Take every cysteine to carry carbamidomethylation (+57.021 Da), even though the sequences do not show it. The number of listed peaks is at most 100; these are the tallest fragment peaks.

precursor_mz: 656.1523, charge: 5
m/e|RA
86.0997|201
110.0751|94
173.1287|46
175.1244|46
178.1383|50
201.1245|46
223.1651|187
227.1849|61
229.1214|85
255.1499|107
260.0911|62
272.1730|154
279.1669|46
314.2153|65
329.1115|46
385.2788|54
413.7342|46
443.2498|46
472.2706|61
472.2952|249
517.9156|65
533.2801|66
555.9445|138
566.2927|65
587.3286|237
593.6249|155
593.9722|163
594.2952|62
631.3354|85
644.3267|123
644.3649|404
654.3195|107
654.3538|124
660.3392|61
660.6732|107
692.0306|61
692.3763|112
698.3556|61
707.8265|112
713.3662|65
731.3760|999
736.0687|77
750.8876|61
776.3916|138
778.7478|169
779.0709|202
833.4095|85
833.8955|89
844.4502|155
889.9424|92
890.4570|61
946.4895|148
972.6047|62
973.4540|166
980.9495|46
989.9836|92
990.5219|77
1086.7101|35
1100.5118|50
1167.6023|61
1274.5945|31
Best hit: HISDLYEDLRDGHNLISLLEVLSGDSLPR
Est. probability: 0.90
Mods: none
Calculated mass: 3275.6786 Da
Matched intensity: 52%
Bonds covered: 13 of 28
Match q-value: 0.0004
Precursor neutral mass: 3275.725 Da
Order taken from the database: H1-L5, Y6-G12, N14-L15, L18-E20, S26-L27, P28-R29
Peak identities: {"86.0997": "Imm-L/I", "110.0751": "Imm-H", "255.1499": "y2-NH3", "260.0911": "SGD internal", "272.1730": "y2", "413.7342": "y8-H2O²⁺", "472.2706": "y9²⁺", "472.2952": "y4", "517.9156": "b13³⁺", "566.2927": "b5", "587.3286": "y5", "593.6249": "b15³⁺", "644.3267": "y6", "660.3392": "b17³⁺", "660.6732": "b17³⁺ isotope", "707.8265": "b12²⁺", "713.3662": "y7-H2O", "731.3760": "y7", "778.7478": "b20³⁺", "844.4502": "y8", "889.9424": "b15²⁺", "946.4895": "b16²⁺", "989.9836": "b17²⁺", "1167.6023": "b20²⁺"}

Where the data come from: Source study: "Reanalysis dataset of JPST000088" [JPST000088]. The sample was taken from Homo sapiens. Cleaved with trypsin. Which instrument? TripleTOF 5600.